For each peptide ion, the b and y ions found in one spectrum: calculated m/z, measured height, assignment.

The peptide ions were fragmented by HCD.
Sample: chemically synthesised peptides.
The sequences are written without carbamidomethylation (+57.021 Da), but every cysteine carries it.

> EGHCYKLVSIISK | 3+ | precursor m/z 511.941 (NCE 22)
147.11: 22 (y1);
187.07: 4 (b2);
234.14: 41 (y2);
323.71: 5 (y6(2+));
324.13: 12 (b3);
347.23: 15 (y3);
380.25: 21 (y7(2+));
388.16: 22 (b6(2+));
444.30: 7 (y8(2+));
444.71: 50 (b7(2+));
460.31: 10 (y4);
484.16: 7 (b4);
494.24: 48 (b8(2+));
525.83: 17 (y9(2+));
537.76: 14 (b9(2+));
547.34: 100 (y5);
594.30: 22 (b10(2+));
605.85: 48 (y10(2+));
646.41: 90 (y6);
647.22: 13 (b5);
650.84: 12 (b11(2+));
674.38: 39 (y11(2+));
694.36: 23 (b12(2+));
702.89: 21 (y12(2+));
759.50: 42 (y7);
775.32: 21 (b6)

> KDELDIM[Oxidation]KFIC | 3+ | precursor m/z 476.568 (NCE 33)
179.05: 100 (y1);
244.13: 9 (b2);
292.13: 14 (y2);
357.67: 2 (y5(2+));
373.17: 9 (b3);
414.21: 5 (y6(2+));
439.20: 3 (y3);
486.26: 10 (b4);
567.30: 17 (y4);
568.79: 11 (b9(2+));
601.28: 49 (b5);
625.33: 3 (b10(2+));
827.42: 2 (y6);
861.40: 4 (b7);
989.50: 3 (b8)

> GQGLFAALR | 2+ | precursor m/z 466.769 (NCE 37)
175.12: 39 (y1);
186.09: 49 (b2);
243.11: 40 (b3);
288.20: 9 (y2);
289.18: 1 (y5(2+));
359.24: 24 (y3);
430.28: 58 (y4);
577.35: 100 (y5);
690.43: 18 (y6);
747.45: 100 (y7)

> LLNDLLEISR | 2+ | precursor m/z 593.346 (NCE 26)
175.12: 8 (y1);
227.18: 55 (b2);
262.15: 14 (y2);
341.22: 10 (b3);
375.24: 13 (y3);
456.25: 21 (b4);
480.26: 7 (y8(2+));
504.28: 33 (y4);
536.80: 9 (y9(2+));
569.33: 10 (b5);
617.36: 51 (y5);
682.41: 3 (b6);
730.45: 19 (y6);
811.46: 3 (b7);
845.47: 21 (y7);
959.52: 100 (y8);
1072.60: 8 (y9)